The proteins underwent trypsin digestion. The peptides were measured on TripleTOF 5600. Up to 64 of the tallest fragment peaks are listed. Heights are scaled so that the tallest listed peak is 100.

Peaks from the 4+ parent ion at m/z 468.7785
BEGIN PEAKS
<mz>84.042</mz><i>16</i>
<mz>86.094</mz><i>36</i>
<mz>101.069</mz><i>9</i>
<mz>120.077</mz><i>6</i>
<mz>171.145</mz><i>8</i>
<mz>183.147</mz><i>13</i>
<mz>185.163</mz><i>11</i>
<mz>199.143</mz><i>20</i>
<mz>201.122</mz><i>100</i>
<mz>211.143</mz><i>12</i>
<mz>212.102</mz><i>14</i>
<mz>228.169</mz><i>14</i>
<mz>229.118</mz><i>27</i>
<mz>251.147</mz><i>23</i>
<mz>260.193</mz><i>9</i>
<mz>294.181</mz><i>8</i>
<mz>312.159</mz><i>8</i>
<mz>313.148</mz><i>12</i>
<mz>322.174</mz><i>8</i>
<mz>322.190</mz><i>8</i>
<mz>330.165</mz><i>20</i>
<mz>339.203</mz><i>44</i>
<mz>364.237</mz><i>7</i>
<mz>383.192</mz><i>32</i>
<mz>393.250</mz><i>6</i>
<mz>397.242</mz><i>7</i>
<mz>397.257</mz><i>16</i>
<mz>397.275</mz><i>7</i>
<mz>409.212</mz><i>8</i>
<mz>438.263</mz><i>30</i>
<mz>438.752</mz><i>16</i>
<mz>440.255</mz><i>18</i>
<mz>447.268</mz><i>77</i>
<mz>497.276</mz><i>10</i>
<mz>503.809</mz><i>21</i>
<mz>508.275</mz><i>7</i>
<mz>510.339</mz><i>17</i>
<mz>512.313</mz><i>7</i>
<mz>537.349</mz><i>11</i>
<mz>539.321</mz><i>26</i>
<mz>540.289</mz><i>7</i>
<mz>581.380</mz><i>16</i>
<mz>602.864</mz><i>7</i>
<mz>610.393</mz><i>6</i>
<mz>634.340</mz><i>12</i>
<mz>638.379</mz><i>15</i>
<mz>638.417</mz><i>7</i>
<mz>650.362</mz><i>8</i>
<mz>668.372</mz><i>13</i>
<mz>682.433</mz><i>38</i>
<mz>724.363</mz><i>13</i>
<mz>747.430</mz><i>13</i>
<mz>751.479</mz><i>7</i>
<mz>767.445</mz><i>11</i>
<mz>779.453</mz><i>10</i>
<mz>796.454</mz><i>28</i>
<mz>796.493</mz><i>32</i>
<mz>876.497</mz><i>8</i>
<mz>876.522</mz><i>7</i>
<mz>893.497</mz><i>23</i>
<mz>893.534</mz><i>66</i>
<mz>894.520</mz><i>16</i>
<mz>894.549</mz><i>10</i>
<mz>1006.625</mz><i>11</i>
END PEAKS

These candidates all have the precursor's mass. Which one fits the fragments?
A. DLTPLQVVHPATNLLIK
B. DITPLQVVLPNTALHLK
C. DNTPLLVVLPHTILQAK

B

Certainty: 0.99
Matched peaks: 86.094: immonium L/I, 199.143: internal VV, 201.122: a2, 211.143: internal PL, 212.102: internal PN, 229.118: b2, 260.193: y2, 312.159: b3-H2O, 322.190: internal ALH, 330.165: b3, 339.203: internal PLQ, 364.237: internal LHL, 397.257: y3, 409.212: b4-H2O, 438.263: y8-H2O++, 438.752: y8-NH3++, 440.255: internal TPLQ, 447.268: y8++, 497.276: internal PNTAL, 503.809: y9++, 510.339: y4, 581.380: y5, 602.864: y11++, 650.362: b6-H2O, 668.372: b6, 682.433: y6, 767.445: b7, 779.453: y7-NH3, 796.454: y7, 876.497: y8-NH3, 893.534: y8